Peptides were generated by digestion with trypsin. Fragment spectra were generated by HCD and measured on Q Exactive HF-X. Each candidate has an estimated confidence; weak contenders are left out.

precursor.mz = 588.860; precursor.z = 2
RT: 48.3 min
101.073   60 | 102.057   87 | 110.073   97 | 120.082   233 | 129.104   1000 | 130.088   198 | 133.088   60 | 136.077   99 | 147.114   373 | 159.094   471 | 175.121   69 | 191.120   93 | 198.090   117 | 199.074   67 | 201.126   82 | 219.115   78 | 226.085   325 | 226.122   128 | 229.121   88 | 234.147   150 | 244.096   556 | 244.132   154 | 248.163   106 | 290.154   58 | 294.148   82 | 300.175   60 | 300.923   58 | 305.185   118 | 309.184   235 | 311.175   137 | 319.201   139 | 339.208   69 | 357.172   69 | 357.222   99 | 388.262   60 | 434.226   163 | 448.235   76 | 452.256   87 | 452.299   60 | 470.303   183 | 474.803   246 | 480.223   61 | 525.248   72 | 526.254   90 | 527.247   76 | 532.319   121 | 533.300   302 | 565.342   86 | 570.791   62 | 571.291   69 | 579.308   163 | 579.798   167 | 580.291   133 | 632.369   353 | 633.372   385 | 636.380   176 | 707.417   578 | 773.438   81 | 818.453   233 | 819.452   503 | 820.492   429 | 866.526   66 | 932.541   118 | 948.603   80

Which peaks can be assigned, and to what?
120.082 -> F immonium; 129.104 -> y1-H2O; 130.088 -> y1-NH3; 147.114 -> y1; 201.126 -> a2; 229.121 -> b2; 234.147 -> y2; 305.185 -> y3; 339.208 -> b3-H2O; 357.222 -> b3; 452.256 -> y4; 470.303 -> b4; 474.803 -> y9²⁺; 532.319 -> y10²⁺; 565.342 -> y5; 636.380 -> y6; 707.417 -> y7; 948.603 -> y9

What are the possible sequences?
LDKLAAIFASK 0.99
Probably mixed in: ENIWVVDATK [z=2] - 244.096 -> b2; 248.163 -> y2; 319.201 -> y3; 533.300 -> y5; 632.369 -> y6; 818.453 -> y7